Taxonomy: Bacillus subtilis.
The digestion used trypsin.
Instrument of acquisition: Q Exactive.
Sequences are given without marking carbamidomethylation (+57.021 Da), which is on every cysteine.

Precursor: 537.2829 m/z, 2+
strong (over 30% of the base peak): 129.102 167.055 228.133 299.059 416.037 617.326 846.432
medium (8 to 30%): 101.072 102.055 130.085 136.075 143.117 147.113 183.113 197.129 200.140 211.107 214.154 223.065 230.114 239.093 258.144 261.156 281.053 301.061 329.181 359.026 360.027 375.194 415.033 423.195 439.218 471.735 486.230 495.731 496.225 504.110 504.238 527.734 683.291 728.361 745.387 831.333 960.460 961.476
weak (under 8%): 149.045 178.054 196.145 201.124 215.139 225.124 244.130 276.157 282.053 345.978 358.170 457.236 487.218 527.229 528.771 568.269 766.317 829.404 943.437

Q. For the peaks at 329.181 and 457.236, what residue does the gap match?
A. The distance between the peaks is 128.055, which fits the residue mass of glutamine (Q), 128.059.

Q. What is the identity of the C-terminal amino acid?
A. Residue: lysine (K).

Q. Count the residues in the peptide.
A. The peptide is 9 residues long.

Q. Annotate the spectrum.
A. 129.102 is y1-H2O | 846.432 is y7 | 617.326 is y5 | 228.133 is b2 | 147.113 is y1 | 504.238 is y4 | 960.460 is y8 | 471.735 is y8-H2O²⁺ | 375.194 is y3 | 130.085 is y1-NH3 | 211.107 is b2-NH3 | 745.387 is y6 | 102.055 is immonium E | 200.140 is a2 | 329.181 is b3 | 101.072 is immonium Q | 728.361 is y6-NH3 | 486.230 is y4-H2O | 261.156 is y2 | 943.437 is y8-NH3 | 829.404 is y7-NH3 | 457.236 is b4 | 487.218 is y4-NH3 | 528.771 is precursor-NH3²⁺ | 358.170 is y3-NH3 | 244.130 is y2-NH3

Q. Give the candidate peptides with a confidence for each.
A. INTQIENNK (0.99)

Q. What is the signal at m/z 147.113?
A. The peak at m/z 147.113 is y1: the last residue (K), charge 1+.

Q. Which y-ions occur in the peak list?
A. y1, y2, y3, y4, y5, y6, y7 and y8.